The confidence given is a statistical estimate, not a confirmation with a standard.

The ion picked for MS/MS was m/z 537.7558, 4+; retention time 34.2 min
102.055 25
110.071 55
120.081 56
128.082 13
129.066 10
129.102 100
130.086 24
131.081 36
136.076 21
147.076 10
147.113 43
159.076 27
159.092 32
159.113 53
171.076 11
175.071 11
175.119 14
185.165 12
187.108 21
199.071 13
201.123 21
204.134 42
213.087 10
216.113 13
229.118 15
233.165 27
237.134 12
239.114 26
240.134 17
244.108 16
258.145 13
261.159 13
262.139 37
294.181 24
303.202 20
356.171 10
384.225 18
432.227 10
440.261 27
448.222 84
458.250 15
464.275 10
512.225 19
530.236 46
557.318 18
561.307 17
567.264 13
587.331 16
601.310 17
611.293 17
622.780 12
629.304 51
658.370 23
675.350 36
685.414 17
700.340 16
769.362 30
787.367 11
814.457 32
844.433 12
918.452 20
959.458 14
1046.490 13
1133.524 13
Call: HTFSGVASVESSS[+27.9949]GEAFHVGK
Confidence: good
Lower-ranked matches: none close
Molecular formula: C93H138N26O33
Monoisotopic mass: 2146.9920 Da
Precursor mass error: +1.0 ppm
Explained intensity: 61%
Bond coverage: 15 of 20
From protein: Alpha-2-HS-glycoprotein (AHSG, P12763)
Protein positions: 313-333
Measured neutral mass: 2146.994 Da
Annotation:
  102.055 immonium E
  110.071 immonium H
  120.081 immonium F
  129.102 y1-H2O
  130.086 y1-NH3
  131.081 int(AS-CO)
  147.076 int(SS-CO)
  147.113 y1
  159.076 int(AS)
  175.071 int(SS)
  187.108 y2-NH3
  201.123 int(VE-CO)
  204.134 y2
  229.118 int(VE)
  237.134 int(HV)
  239.114 b2
  240.134 int(VAS-H2O)
  258.145 int(VAS)
  303.202 y3
  356.171 int(AFH)
  440.261 y4
  512.225 b5-H2O
  530.236 b5
  567.264 y11(2+)
  587.331 y5
  601.310 a6
  611.293 b6-H2O
  622.780 y12-H2O(2+)
  629.304 b6
  658.370 y6
  700.340 b7
  769.362 b8-H2O
  787.367 b8
  844.433 y8
  959.458 y9
  1046.490 y10
  1133.524 y11

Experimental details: The study covers Homo sapiens and Mycobacterium tuberculosis H37Rv. Recorded for this sample: material: exhaled breath condensate; extract: total protein, trypsin digest. Digestion protease: trypsin. The mass spectrometer was Q Exactive HF-X.